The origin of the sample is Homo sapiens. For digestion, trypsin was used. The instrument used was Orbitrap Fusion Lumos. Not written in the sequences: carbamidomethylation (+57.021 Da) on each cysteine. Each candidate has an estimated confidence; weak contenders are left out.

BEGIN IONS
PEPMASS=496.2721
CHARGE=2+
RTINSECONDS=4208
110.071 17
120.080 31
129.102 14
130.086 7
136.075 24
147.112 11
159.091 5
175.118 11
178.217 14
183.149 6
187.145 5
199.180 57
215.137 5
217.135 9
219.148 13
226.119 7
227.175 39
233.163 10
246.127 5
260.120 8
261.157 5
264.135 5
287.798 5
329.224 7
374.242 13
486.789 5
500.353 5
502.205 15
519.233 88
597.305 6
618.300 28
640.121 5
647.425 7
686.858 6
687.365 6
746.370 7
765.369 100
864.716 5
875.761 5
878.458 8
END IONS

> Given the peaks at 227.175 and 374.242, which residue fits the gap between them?
For a gap of 147.067, the match is phenylalanine (F), with residue mass 147.068.

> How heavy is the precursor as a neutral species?
Result 990.530 Da; calc: (m/z − 1.00728) × 2.

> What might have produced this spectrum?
{"LLFVPCSR": 0.99}

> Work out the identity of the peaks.
175.118 -> y1; 519.233 -> y4; 260.120 -> y4 2+; 618.300 -> y5; 765.369 -> y6; 878.458 -> y7; 227.175 -> b2; 374.242 -> b3; 502.205 -> y4-NH3; 199.180 -> a2; 233.163 -> int. LF-CO; 261.157 -> int. LF; 120.080 -> F immonium